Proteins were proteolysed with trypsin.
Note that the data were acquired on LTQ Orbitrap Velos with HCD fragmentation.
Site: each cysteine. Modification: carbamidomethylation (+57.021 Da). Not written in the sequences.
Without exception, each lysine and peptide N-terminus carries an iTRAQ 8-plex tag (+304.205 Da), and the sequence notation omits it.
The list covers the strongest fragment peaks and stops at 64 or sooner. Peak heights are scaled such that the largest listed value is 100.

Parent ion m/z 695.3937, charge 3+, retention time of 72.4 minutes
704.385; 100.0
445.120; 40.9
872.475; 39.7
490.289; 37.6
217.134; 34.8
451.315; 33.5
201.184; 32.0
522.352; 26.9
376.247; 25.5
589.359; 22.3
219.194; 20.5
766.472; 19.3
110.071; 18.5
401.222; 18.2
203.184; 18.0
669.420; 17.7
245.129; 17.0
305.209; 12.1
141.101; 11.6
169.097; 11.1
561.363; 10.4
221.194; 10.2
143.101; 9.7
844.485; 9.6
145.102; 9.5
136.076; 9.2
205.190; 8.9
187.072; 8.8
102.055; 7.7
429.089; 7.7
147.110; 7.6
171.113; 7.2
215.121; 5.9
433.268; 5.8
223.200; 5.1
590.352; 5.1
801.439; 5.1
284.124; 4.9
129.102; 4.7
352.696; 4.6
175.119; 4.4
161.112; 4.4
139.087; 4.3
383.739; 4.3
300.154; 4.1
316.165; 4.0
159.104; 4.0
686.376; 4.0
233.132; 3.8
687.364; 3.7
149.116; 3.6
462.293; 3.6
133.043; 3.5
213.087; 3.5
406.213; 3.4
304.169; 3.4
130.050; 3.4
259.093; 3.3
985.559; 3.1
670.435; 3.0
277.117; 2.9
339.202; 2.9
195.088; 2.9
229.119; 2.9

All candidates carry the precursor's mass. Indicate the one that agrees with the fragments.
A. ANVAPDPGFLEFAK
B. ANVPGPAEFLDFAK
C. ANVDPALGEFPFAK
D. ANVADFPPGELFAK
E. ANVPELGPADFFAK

The answer is ANVDPALGEFPFAK, option C. Matches (b and y ions) = 7 for A, 6 for B, 12 for C, 6 for D and 7 for E.

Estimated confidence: near certain, 99%
Fragment ions: y1 451.32, y2 522.35, y3 669.42, y4 766.47, y4²⁺ 383.74, b1 376.25, b2 490.29, b3 589.36, b4 704.39, b5 801.44, b6 872.48, b7 985.56, b4-H2O 686.38, b4-NH3 687.36, a2 462.29, a3 561.36, a6 844.49, int(PA-CO) 141.10, int(PA) 169.10, int(LG) 171.11, int(GE) 187.07, int(DP) 213.09, int(FP-CO) 217.13, int(FP) 245.13, int(EF) 277.12, int(DPA) 284.12, int(LGE) 300.15, int(PFA) 316.17, int(PALG) 339.20, immonium E 102.06, whole tag 305.21, b3 isotope 590.35